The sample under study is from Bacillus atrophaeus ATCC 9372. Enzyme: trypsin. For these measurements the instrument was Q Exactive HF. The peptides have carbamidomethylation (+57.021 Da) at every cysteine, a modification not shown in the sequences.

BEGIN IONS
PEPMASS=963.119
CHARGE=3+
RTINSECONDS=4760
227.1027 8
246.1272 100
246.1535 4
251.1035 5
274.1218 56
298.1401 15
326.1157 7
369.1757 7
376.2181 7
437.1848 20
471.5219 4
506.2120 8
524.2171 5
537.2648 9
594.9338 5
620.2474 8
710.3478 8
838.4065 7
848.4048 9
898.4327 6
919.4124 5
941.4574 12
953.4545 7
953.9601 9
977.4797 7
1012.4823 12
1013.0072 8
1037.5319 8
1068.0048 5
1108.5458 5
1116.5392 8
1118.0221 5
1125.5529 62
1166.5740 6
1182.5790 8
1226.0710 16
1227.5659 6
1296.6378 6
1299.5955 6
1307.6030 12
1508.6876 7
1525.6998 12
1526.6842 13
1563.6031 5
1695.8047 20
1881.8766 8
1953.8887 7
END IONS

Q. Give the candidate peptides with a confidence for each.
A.
1) CIYSNPEAASVGLTEEEAKQNGYQTK (confidence 99%)

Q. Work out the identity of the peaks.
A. [(376.2181, "y3"), (710.3478, "y6"), (838.4065, "y7"), (1037.5319, "y9"), (1166.5740, "y10"), (1525.6998, "y13"), (1695.8047, "y15"), (848.4048, "y15++"), (1881.8766, "y17"), (941.4574, "y17++"), (1012.4823, "y19++"), (1125.5529, "y21++"), (1182.5790, "y22++"), (1226.0710, "y23++"), (1307.6030, "y24++"), (274.1218, "b2"), (437.1848, "b3"), (524.2171, "b4"), (1508.6876, "y13-NH3"), (1068.0048, "y20-H2O++"), (1116.5392, "y21-H2O++"), (506.2120, "b4-H2O"), (620.2474, "b5-H2O"), (246.1272, "a2"), (227.1027, "int PE"), (251.1035, "int YS"), (298.1401, "int PEA"), (369.1757, "int PEAA")]

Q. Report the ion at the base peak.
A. m/z 246.1272, ion a2, the first 2 residues (CI), charge 1+, minus CO.